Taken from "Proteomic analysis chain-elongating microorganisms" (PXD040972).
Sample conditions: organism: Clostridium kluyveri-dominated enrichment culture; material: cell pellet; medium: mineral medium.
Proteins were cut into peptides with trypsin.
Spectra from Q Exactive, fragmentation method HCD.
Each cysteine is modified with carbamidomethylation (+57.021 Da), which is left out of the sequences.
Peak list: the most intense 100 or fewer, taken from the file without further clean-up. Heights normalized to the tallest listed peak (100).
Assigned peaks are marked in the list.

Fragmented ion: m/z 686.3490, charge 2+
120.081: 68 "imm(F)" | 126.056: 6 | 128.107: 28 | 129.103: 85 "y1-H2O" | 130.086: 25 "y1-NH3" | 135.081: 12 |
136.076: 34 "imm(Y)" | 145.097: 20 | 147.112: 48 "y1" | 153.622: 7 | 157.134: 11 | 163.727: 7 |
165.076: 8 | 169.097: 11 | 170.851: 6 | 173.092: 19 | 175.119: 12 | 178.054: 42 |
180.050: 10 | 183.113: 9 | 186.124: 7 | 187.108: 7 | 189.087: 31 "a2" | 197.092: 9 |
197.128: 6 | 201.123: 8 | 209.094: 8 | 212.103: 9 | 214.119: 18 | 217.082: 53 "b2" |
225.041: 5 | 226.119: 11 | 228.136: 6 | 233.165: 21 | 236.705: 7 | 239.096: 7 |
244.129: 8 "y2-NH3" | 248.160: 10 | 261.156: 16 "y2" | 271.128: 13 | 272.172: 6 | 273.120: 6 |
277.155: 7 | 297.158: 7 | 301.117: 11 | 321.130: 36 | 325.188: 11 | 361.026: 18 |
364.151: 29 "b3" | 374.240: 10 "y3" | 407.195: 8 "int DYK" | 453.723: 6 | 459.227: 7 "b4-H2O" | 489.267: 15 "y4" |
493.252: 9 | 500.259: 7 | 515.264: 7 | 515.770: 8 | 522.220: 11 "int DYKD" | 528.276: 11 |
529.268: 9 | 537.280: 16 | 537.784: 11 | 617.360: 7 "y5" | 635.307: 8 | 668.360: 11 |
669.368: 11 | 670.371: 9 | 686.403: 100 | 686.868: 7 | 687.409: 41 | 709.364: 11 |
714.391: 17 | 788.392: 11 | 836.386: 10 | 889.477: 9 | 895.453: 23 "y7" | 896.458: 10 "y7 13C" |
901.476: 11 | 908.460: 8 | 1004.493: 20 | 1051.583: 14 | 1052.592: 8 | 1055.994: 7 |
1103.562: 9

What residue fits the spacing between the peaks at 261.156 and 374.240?
A residue mass of 113.084, that of leucine or isoleucine (L/I), matches the observed gap of 113.084.

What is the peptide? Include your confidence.
SEFIDYKDINK
Assignment confidence: 0.90

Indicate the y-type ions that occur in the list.
y1, y2, y3, y4, y5 and y7.